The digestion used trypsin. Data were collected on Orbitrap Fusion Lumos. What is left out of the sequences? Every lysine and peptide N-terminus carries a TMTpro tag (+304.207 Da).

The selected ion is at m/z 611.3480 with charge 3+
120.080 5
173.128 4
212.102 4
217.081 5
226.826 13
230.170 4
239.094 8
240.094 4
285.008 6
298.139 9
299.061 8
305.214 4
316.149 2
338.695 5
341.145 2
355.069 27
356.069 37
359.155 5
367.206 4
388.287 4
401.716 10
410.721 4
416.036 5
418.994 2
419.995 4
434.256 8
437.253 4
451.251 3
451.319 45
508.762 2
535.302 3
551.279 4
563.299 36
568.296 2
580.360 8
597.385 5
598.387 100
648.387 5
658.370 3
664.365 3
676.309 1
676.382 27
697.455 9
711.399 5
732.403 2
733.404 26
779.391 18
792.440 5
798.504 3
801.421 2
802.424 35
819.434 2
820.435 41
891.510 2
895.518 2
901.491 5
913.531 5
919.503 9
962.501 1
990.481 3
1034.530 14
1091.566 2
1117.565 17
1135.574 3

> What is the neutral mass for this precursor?
It is 1831.022 Da, since (m/z − 1.00728) × 3 gives that value.

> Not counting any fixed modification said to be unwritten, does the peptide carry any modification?
Nope.

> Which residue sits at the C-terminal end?
Lysine, K.

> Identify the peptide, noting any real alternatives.
EEIGSVDTVFK (prob. 99%)

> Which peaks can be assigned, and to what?
451.32  y1
598.39  y2
697.46  y3
798.50  y4
913.53  y5
434.26  b1
563.30  b2
676.38  b3
733.40  b4
820.44  b5
919.50  b6
1034.53  b7
1135.57  b8
895.52  y5-H2O
658.37  b3-H2O
802.42  b5-H2O
901.49  b6-H2O
1117.57  b8-H2O
535.30  a2
648.39  a3
792.44  a5
891.51  a6
217.08  int DT
298.14  int VDT-H2O
316.15  int VDT
359.16  int GSVD
120.08  Imm-F
305.21  intact tag

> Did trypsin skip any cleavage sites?
No missed sites.